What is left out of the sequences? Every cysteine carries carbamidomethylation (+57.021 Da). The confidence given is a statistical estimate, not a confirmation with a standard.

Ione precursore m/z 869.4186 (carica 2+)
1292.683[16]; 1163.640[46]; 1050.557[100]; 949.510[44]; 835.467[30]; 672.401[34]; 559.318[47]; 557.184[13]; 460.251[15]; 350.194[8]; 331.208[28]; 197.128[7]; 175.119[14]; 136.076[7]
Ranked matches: {"DDGGTEITNYIVEK[Formyl]R": "high, 90%"}
Mods: formylation on K14; Monoisotopic mass: 1736.8217 Da; Intensity explained: 96%; Bond coverage: 10 of 14; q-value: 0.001; Protein match: Titin (Ttn, A2ASS6); Stretches of unproven order: D1-T5
Peak assignments: [(136.076, "immonium Y"), (175.119, "y1"), (331.208, "y2"), (460.251, "y3"), (557.184, "b6-H2O"), (559.318, "y4"), (672.401, "y5"), (835.467, "y6"), (949.510, "y7"), (1050.557, "y8"), (1163.640, "y9"), (1292.683, "y10")]

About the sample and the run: Species: Mus musculus. Experimental condition: material: soleus muscle fiber sarcoplasm, laser-microdissected; extract: tryptic digest. Protease for the digest: trypsin. Measured on Q Exactive.